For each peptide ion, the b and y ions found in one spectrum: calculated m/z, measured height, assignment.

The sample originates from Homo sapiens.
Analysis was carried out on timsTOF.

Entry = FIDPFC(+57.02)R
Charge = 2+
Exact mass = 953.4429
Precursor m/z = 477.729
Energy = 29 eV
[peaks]
807.382 | 11 <y6>
694.298 | 76 <y5>
579.271 | 100 <y4>
482.218 | 22 <y3>
376.187 | 20 <b3>
335.150 | 16 <y2>
261.160 | 15 <b2>

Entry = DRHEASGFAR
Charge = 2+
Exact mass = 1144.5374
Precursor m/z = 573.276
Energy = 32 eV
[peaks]
971.433 | 31 <b9>
900.396 | 39 <b8>
874.417 | 82 <y8>
753.327 | 77 <b7>
737.358 | 76 <y7>
609.274 | 100 <b5>
608.315 | 7 <y6>
538.237 | 62 <b4>
537.278 | 54 <y5>
409.194 | 76 <b3>
272.135 | 43 <b2>
175.119 | 80 <y1>

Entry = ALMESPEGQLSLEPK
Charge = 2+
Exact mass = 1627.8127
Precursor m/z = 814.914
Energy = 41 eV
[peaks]
1313.658 | 48 <y12>
1184.616 | 51 <y11>
1097.584 | 11 <y10>
1000.531 | 33 <y9>
871.488 | 59 <y8>
815.360 | 89 <b8>
686.408 | 47 <y6>
573.324 | 39 <y5>
532.244 | 75 <b5>
445.212 | 57 <b4>
373.208 | 51 <y3>
316.169 | 100 <b3>
244.166 | 84 <y2>

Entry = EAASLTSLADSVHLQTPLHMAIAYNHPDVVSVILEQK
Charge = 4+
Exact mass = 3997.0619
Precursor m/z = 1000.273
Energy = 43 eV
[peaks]
1261.141 | 39 <b24++>
1238.157 | 66 <y22++>
1226.699 | 71 <y11>
1187.633 | 45 <y21++>
1179.610 | 66 <b23++>
959.468 | 47 <b10>
948.515 | 86 <y17++>
844.441 | 22 <b9>
773.404 | 100 <b8>
762.389 | 38 <b15++>
729.451 | 62 <y6>
573.288 | 57 <b6>
472.240 | 57 <b5>
359.156 | 45 <b4>

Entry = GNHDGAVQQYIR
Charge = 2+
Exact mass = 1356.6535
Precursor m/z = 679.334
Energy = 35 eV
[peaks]
1186.596 | 39 <y10>
1049.537 | 50 <y9>
934.510 | 62 <y8>
907.402 | 55 <b9>
877.489 | 64 <y7>
806.452 | 8 <y6>
779.343 | 67 <b8>
707.383 | 31 <y5>
651.284 | 61 <b7>
579.325 | 100 <y4>
552.216 | 53 <b6>
481.179 | 78 <b5>
451.266 | 57 <y3>
424.158 | 79 <b4>
309.131 | 49 <b3>

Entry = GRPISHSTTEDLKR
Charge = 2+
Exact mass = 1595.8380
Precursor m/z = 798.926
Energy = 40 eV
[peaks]
1383.723 | 96 <y12>
1181.555 | 39 <b11>
949.495 | 94 <y8>
862.463 | 80 <y7>
648.358 | 80 <b6>
531.325 | 99 <y4>
416.298 | 100 <y3>

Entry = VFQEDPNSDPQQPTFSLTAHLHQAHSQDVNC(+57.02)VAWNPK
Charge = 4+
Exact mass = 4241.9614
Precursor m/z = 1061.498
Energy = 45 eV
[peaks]
1554.712 | 43 <y13>
1429.693 | 62 <y25++>
1417.653 | 19 <y12>
1385.597 | 13 <b12>
1257.538 | 49 <b11>
1257.109 | 39 <y22++>
1032.427 | 54 <b9>
716.325 | 64 <b6>
714.393 | 9 <y6>
619.272 | 89 <b5>
504.245 | 100 <b4>
375.203 | 49 <b3>

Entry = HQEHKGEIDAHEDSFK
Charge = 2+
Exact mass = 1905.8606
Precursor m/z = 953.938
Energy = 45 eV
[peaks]
1145.533 | 58 <b10>
1074.496 | 15 <b9>
959.469 | 65 <b8>
948.406 | 34 <y8>
846.385 | 24 <b7>
833.379 | 9 <y7>
762.342 | 34 <y6>
660.321 | 54 <b5>
532.226 | 62 <b4>
496.240 | 71 <y4>
395.167 | 100 <b3>
381.213 | 46 <y3>
266.125 | 42 <b2>

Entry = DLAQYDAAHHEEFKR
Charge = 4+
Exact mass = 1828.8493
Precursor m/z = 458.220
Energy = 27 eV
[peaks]
982.485 | 22 <y7>
845.426 | 52 <y6>
765.858 | 37 <y12++>
708.367 | 29 <y5>
701.829 | 36 <y11++>
620.297 | 61 <y10++>
579.325 | 11 <y4>
562.783 | 29 <y9++>
527.265 | 41 <y8++>
491.746 | 100 <y7++>
450.282 | 28 <y3>
428.214 | 29 <b4>
423.217 | 32 <y6++>
303.214 | 38 <y2>

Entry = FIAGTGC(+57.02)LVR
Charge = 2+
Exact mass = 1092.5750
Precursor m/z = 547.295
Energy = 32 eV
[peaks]
833.430 | 100 <y8>
762.393 | 41 <y7>
705.371 | 13 <y6>
604.324 | 4 <y5>
547.302 | 24 <y4>
547.287 | 16 <b6>
387.271 | 4 <y3>
332.197 | 19 <b3>
261.160 | 19 <b2>

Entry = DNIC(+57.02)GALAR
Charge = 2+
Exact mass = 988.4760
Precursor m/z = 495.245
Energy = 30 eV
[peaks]
760.413 | 29 <y7>
647.329 | 100 <y6>
487.299 | 59 <y5>
430.277 | 22 <y4>
359.240 | 10 <y3>
343.161 | 14 <b3>
230.077 | 15 <b2>

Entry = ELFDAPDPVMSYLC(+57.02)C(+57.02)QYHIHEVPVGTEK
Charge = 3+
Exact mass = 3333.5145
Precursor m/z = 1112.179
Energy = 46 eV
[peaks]
1415.653 | 28 <y24++>
1408.722 | 21 <y12>
1380.135 | 56 <y23++>
1331.609 | 46 <y22++>
1274.095 | 27 <y21++>
1176.035 | 50 <y19++>
1110.514 | 38 <y18++>
1108.600 | 40 <y10>
788.346 | 32 <b7>
630.346 | 100 <y6>
576.266 | 55 <b5>
505.229 | 28 <b4>
434.225 | 28 <y4>
243.134 | 57 <b2>